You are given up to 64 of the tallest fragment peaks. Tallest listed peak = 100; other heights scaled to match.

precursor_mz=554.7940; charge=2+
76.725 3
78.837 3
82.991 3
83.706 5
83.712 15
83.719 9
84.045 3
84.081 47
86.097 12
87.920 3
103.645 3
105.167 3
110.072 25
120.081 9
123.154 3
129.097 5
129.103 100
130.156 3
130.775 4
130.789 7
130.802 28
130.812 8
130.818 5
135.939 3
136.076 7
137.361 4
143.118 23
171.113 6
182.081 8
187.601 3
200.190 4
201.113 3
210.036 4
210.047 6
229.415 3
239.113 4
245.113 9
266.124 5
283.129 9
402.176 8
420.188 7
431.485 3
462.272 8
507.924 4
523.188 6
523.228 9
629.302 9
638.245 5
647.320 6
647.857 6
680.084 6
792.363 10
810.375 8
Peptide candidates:
1. GLKYVQHTY	0.99
Modified residues: none; Molecular formula: C52H77N13O14; Share of listed intensity explained: 39%; Bonds covered: 6 of 8; Source protein: Rho GDP-dissociation inhibitor 2 (ARHGDIB, P52566); Residues: 122-130; Protein's organism: Homo sapiens; Observed mass: 1107.573 Da
Interpreted peaks:
76.725 3 ?
78.837 3 ?
82.991 3 ?
83.706 5 ?
83.712 15 ?
83.719 9 ?
84.045 3 imm Q-NH3
84.081 47 imm K-NH3
86.097 12 imm L/I
87.920 3 ?
103.645 3 ?
105.167 3 ?
110.072 25 imm H
120.081 9 ?
123.154 3 ?
129.097 5 ?
129.103 100 ?
130.156 3 ?
130.775 4 ?
130.789 7 ?
130.802 28 ?
130.812 8 ?
130.818 5 ?
135.939 3 ?
136.076 7 imm Y
137.361 4 ?
143.118 23 a2
171.113 6 b2
182.081 8 y1
187.601 3 ?
200.190 4 ?
201.113 3 ?
210.036 4 ?
210.047 6 ?
229.415 3 ?
239.113 4 ?
245.113 9 ?
266.124 5 ?
283.129 9 y2
402.176 8 y3-H2O
420.188 7 y3
431.485 3 ?
462.272 8 b4
507.924 4 ?
523.188 6 ?
523.228 9 ?
629.302 9 y5-H2O
638.245 5 ?
647.320 6 y5
647.857 6 ?
680.084 6 ?
792.363 10 y6-H2O
810.375 8 y6

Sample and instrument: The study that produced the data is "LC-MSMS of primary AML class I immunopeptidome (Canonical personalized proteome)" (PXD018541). The sample derives from Homo sapiens. Sample details: material: leukemic blasts; clinical group: acute myeloid leukemia; extract: MHC class I peptides. The samples were not digested with a protease. Which instrument? Q Exactive HF.